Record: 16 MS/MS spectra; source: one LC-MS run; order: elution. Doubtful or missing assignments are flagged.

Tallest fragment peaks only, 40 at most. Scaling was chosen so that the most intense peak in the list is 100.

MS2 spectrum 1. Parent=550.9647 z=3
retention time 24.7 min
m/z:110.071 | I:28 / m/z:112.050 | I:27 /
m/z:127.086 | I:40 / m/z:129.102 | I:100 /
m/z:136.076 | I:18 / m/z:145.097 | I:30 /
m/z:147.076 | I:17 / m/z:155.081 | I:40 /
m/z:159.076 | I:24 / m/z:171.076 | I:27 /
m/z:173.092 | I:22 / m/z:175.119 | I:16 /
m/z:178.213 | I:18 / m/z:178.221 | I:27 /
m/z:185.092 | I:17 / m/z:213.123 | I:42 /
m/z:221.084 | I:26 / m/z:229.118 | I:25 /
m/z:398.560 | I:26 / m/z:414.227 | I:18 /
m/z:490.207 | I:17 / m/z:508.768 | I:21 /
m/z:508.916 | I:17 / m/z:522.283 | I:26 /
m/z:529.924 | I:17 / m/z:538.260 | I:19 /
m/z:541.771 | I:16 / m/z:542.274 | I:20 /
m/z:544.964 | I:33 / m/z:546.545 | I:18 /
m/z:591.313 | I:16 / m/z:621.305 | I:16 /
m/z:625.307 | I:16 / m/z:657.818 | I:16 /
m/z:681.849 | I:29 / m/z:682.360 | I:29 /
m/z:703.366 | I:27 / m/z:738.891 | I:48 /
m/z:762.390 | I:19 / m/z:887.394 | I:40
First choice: no confident match

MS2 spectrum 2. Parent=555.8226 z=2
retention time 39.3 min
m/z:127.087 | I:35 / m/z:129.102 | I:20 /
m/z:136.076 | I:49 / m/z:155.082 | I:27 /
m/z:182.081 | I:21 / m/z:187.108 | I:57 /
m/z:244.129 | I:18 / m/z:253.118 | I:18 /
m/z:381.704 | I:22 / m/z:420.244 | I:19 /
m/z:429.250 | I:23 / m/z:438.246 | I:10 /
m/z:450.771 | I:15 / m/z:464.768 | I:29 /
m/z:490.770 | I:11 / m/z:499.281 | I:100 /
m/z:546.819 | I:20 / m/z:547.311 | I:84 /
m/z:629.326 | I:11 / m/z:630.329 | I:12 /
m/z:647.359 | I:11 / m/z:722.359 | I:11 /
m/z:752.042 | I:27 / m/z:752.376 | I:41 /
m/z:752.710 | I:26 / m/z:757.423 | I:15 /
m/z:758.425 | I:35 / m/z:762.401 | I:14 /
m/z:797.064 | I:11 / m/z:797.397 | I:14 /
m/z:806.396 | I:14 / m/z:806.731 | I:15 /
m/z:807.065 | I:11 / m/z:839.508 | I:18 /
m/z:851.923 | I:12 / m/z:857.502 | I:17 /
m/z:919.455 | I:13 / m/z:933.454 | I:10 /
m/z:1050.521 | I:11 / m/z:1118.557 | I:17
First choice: RDLTRHISL - weak
Ions assigned:
| m/z | ion |
|---|---|
| 381.704 | b6-NH3++ |
| 438.246 | b7-NH3++ |
| 546.819 | parent-H2O++ |
| 547.311 | parent-NH3++ |
| 762.401 | b6-NH3 |
| 839.508 | y7 |

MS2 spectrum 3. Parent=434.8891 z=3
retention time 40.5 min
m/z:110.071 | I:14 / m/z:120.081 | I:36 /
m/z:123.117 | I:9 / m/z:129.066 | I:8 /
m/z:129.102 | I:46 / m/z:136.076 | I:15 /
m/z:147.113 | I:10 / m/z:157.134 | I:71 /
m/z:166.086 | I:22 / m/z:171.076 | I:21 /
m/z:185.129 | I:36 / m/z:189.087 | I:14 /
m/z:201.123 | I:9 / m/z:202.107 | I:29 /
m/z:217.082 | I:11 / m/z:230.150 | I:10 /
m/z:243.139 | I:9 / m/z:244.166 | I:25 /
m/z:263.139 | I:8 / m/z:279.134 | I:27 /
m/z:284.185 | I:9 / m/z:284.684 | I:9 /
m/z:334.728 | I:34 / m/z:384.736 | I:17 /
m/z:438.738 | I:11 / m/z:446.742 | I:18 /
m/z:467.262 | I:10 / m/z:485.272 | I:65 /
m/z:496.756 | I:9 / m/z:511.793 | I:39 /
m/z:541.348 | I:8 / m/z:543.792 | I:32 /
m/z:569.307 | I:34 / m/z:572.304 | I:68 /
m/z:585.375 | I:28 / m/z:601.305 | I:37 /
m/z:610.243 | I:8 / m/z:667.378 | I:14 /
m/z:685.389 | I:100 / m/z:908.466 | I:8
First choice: TDFDRFKVM(+15.99)K - moderate
Ions assigned:
| m/z | ion |
|---|---|
| 120.081 | imm(F) |
| 129.102 | y1-H2O |
| 147.113 | y1 |
| 189.087 | a2 |
| 217.082 | b2 |
| 230.150 | y2-CH4SO |
| 511.793 | y8-CH4SO++ |
| 543.792 | y8++ |
| 569.307 | y9-CH4SO++ |
| 601.305 | y9++ |

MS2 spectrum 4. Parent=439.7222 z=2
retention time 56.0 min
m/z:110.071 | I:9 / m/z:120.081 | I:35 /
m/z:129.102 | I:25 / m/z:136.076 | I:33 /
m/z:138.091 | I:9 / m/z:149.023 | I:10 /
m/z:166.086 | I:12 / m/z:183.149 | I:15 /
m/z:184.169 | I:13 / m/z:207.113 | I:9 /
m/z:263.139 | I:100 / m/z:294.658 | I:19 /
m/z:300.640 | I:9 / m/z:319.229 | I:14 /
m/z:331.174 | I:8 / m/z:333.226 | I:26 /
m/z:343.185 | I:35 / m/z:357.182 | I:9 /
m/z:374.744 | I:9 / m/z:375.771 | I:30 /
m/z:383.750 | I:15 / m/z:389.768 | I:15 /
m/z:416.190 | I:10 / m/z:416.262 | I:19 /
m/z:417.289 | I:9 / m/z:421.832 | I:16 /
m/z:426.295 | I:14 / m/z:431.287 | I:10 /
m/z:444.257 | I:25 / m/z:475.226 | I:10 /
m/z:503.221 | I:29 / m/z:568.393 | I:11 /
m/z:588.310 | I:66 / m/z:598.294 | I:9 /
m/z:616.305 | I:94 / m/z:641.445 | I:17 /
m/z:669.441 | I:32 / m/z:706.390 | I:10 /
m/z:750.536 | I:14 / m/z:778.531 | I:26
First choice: GDSRSLPF - strong
Precursor mass error: +0.5 ppm; Bonds covered: 5 of 7; Source protein: Serine/threonine-protein kinase N2 (PKN2, Q16513)
Ions assigned:
| m/z | ion |
|---|---|
| 120.081 | imm(F) |
| 166.086 | y1 |
| 263.139 | y2 |
| 331.174 | internal-SRS |
| 357.182 | b7++ |
| 416.190 | b4 |
| 444.257 | internal-SRSL |
| 475.226 | a5 |
| 503.221 | b5 |
| 588.310 | a6 |
| 598.294 | b6-H2O |
| 616.305 | b6 |
| 706.390 | y6 |

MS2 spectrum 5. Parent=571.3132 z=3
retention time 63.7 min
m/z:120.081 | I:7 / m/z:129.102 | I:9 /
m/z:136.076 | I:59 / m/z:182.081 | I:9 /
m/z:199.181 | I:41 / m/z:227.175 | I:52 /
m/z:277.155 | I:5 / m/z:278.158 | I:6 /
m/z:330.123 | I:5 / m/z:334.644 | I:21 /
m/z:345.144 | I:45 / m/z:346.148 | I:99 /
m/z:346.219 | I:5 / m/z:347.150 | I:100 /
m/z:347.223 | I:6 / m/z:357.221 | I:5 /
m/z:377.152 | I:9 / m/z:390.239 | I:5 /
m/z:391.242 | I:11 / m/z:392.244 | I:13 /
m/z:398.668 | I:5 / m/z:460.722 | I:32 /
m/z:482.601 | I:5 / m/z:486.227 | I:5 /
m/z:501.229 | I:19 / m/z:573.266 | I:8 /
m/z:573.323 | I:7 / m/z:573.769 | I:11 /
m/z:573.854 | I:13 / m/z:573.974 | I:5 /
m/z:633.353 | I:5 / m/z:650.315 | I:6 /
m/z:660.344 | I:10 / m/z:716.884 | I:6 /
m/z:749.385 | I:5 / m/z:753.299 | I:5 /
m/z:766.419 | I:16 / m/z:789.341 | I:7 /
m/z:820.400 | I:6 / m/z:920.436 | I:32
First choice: no confident match

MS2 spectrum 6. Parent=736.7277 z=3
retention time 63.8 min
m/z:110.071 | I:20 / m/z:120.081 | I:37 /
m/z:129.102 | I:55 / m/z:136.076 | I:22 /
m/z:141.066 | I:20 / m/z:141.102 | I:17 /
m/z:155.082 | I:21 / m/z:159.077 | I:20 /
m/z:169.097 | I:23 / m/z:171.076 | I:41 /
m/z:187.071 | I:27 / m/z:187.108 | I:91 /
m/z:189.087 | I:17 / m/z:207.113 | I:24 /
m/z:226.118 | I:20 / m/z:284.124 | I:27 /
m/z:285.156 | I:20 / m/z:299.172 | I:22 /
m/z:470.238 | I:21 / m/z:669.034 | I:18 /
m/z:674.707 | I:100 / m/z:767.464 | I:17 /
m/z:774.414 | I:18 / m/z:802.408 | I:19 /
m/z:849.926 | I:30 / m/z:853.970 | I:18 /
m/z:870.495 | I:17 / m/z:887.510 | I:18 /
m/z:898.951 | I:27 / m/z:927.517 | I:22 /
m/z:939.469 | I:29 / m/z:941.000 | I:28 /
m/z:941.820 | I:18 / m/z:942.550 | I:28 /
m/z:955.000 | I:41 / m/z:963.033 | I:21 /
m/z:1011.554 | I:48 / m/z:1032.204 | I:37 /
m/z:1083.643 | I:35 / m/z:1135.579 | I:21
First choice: no peptide assigned

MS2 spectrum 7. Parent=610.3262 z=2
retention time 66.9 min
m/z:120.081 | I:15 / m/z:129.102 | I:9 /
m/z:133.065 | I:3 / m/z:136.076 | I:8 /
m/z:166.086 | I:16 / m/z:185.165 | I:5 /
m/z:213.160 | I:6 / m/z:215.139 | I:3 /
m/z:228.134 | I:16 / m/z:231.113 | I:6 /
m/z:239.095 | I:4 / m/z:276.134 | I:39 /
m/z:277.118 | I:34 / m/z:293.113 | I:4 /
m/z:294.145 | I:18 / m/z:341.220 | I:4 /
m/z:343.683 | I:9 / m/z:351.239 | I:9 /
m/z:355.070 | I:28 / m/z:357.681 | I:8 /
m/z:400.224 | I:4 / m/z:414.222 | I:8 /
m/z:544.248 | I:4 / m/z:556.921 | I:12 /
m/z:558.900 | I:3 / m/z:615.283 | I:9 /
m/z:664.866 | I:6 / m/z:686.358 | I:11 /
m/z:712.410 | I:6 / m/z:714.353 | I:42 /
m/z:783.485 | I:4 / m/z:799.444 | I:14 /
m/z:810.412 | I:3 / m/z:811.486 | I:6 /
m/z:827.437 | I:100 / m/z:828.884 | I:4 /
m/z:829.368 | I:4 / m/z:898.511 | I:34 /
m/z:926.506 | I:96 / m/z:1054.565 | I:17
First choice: DGSQRAVLVQF - very strong
Precursor mass error: +1.8 ppm; Bonds covered: 6 of 10; Source protein: DNA-directed RNA polymerase I subunit RPA49 (POLR1E, Q9GZS1)
Ions assigned:
| m/z | ion |
|---|---|
| 120.081 | imm(F) |
| 166.086 | y1 |
| 185.165 | internal-VL-CO |
| 213.160 | internal-VL |
| 228.134 | internal-VQ |
| 276.134 | y2-H2O |
| 277.118 | y2-NH3 |
| 294.145 | y2 |
| 341.220 | internal-LVQ |
| 357.681 | b7++ |
| 414.222 | b8++ |
| 544.248 | b5 |
| 615.283 | b6 |
| 686.358 | a7 |
| 714.353 | b7 |
| 799.444 | a8 |
| 810.412 | b8-NH3 |
| 827.437 | b8 |
| 898.511 | a9 |
| 926.506 | b9 |
| 1054.565 | b10 |

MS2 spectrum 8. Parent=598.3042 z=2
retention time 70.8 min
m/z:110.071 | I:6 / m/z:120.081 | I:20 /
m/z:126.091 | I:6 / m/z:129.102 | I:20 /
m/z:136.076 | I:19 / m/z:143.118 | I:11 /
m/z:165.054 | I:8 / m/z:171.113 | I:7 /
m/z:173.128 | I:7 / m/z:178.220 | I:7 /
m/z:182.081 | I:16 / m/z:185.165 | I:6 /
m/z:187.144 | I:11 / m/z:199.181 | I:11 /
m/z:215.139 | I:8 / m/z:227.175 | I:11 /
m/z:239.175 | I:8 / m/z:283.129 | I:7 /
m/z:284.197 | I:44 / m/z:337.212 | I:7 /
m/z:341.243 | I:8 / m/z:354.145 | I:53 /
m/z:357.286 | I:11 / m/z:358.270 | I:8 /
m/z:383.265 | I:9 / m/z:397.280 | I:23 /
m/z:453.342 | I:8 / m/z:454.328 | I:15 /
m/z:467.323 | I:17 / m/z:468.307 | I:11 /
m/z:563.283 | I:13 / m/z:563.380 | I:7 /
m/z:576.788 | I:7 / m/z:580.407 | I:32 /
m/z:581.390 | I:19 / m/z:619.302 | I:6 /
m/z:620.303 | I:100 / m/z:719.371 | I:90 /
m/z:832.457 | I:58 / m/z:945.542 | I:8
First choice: unassigned

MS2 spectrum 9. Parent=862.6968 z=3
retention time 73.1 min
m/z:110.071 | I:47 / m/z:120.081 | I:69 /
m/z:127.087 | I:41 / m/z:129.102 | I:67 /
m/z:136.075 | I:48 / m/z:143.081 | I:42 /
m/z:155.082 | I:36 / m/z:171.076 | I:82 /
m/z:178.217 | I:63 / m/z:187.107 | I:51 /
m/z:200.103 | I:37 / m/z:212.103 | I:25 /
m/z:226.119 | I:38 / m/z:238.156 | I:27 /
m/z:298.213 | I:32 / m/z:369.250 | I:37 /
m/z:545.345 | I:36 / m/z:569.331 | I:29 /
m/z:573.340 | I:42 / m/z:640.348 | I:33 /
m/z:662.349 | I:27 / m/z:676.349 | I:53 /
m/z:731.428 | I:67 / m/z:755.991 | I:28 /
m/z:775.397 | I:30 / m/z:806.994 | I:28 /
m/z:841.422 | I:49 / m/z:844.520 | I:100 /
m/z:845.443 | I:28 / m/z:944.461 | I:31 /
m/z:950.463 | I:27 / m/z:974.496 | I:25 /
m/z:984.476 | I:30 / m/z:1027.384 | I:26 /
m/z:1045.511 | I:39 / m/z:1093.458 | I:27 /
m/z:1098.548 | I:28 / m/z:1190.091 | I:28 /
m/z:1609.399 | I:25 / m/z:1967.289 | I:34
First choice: not identified

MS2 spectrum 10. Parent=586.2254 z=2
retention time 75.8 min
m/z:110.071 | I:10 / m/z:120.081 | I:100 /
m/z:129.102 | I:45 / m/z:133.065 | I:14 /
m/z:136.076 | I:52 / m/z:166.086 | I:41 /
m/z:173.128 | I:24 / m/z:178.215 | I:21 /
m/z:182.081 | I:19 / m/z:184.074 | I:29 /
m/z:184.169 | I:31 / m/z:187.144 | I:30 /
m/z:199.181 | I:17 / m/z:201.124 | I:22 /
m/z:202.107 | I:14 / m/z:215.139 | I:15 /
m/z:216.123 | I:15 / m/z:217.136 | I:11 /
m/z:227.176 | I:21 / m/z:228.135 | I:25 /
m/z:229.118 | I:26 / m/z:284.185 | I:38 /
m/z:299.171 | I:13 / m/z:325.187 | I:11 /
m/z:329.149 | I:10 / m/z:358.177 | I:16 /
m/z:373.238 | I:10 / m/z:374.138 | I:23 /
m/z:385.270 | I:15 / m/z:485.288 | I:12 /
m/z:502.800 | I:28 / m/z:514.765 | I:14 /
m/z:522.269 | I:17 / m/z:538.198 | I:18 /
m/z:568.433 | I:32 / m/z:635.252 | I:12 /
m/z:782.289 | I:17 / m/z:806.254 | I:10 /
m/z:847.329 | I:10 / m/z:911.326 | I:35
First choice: unidentified

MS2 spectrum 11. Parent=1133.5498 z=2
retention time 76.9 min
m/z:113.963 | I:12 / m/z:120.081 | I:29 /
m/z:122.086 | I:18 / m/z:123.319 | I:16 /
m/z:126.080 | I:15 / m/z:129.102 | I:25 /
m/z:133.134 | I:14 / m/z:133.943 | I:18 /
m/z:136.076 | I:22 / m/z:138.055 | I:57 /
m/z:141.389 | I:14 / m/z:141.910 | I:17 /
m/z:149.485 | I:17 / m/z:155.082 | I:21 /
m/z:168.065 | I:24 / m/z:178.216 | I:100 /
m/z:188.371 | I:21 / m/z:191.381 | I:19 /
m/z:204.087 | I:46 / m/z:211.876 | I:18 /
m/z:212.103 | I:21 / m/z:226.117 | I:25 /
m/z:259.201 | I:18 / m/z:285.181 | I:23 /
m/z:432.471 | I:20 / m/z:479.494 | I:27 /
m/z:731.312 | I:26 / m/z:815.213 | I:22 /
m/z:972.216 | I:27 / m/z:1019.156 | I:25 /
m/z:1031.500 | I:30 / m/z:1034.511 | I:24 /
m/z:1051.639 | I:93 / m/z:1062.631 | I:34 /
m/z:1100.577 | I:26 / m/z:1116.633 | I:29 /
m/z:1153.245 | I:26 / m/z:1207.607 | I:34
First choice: unidentified

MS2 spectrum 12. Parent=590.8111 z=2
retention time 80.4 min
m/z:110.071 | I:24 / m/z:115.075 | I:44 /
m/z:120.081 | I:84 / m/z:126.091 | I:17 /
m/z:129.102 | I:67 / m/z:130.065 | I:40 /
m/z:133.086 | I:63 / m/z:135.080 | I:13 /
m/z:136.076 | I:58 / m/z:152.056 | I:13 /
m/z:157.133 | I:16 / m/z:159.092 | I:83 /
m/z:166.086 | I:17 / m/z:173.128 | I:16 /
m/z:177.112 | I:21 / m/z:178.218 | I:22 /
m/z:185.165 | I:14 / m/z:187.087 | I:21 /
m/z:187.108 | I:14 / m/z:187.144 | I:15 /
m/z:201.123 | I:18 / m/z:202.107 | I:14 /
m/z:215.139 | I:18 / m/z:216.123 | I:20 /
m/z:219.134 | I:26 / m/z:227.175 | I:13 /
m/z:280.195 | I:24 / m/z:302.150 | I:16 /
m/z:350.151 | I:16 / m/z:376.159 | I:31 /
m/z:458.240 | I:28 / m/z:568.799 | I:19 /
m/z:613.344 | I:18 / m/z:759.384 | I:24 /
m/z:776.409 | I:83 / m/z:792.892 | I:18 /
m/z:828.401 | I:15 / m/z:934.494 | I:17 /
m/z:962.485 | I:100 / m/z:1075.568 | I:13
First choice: KLANWYWLS - strong
Precursor mass error: -0.0 ppm; Bonds covered: 4 of 8; Source protein: Fibroleukin (FGL2, Q14314)
Ions assigned:
| m/z | ion |
|---|---|
| 136.076 | imm(Y) |
| 159.092 | imm(W) |
| 201.123 | y2-H2O |
| 219.134 | y2 |
| 613.344 | b5 |
| 759.384 | b6-NH3 |
| 776.409 | b6 |
| 934.494 | a7 |
| 962.485 | b7 |
| 1075.568 | b8 |

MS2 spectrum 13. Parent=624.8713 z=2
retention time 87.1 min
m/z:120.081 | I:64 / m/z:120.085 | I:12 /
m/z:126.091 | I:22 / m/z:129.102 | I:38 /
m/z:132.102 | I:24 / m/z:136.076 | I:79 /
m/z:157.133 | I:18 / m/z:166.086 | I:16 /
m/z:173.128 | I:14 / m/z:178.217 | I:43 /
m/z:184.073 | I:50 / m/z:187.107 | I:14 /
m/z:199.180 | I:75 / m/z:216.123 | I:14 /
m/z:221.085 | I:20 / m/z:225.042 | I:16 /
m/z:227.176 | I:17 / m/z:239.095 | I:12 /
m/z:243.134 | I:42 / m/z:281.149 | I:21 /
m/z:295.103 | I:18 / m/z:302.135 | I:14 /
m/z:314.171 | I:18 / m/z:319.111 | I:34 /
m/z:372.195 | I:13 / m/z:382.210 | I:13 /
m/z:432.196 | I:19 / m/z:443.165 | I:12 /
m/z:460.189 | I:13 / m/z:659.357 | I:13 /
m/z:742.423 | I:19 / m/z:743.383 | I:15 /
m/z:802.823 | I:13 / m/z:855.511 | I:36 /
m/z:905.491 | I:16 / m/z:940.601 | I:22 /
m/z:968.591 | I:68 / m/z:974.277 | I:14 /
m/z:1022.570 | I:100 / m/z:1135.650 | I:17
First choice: IIFDRPLLYV - strong
Precursor mass error: +0.2 ppm; Bonds covered: 5 of 9; Source protein: Dolichol kinase (DOLK, Q9UPQ8)
Ions assigned:
| m/z | ion |
|---|---|
| 120.081 | imm(F) |
| 136.076 | imm(Y) |
| 199.180 | a2 |
| 227.176 | b2 |
| 281.149 | y2 |
| 742.423 | b6 |
| 855.511 | b7 |
| 940.601 | a8 |
| 968.591 | b8 |
| 1022.570 | y8 |
| 1135.650 | y9 |

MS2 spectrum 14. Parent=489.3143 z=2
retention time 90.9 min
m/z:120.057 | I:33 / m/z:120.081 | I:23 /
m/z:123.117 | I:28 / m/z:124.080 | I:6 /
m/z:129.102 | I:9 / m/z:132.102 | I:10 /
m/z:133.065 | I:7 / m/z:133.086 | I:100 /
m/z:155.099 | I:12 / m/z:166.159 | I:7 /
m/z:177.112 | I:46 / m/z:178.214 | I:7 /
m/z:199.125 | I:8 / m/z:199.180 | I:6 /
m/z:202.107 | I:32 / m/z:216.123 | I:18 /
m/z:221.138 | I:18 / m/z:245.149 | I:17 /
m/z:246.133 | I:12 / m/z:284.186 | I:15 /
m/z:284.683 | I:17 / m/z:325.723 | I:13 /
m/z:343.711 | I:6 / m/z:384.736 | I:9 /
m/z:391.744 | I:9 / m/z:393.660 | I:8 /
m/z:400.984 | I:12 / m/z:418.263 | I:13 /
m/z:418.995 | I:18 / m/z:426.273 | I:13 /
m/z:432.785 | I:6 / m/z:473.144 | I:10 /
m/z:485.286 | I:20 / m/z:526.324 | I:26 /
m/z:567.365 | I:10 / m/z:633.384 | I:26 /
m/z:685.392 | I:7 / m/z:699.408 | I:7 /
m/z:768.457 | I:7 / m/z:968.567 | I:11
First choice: unknown

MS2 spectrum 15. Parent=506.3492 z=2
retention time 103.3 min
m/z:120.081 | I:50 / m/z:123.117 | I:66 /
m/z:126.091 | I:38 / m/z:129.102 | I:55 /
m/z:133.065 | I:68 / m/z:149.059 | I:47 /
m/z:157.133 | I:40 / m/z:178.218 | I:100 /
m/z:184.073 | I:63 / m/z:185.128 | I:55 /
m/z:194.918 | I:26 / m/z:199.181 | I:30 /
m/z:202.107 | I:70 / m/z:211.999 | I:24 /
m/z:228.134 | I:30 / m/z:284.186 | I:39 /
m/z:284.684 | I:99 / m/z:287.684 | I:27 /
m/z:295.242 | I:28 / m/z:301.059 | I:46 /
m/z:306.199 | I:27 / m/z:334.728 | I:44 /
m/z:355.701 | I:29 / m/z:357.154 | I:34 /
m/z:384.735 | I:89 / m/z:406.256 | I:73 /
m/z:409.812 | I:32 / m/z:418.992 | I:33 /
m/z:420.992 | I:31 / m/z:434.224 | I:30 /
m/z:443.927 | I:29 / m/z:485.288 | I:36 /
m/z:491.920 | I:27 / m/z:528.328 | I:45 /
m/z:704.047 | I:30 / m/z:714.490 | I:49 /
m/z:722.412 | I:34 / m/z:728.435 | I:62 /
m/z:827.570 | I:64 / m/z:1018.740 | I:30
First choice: unknown

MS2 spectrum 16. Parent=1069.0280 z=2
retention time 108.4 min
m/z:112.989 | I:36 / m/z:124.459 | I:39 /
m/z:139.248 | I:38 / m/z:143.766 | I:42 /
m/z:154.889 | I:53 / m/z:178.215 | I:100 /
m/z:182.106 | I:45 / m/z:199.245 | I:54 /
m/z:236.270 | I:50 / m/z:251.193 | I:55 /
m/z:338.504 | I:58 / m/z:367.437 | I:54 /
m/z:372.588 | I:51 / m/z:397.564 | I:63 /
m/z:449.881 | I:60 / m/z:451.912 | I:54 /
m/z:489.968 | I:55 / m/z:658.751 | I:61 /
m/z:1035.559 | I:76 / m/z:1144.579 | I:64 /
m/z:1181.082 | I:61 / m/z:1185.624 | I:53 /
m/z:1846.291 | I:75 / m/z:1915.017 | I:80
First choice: unidentified

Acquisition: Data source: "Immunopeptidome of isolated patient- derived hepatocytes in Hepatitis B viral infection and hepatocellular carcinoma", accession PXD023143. The biological source of the sample is Homo sapiens. Sample conditions: extract: HLA-I bound peptides (immunoprecipitation). These are peptides measured without any protease digest. Fragmentation was carried out by HCD, with Orbitrap Fusion Lumos as the instrument.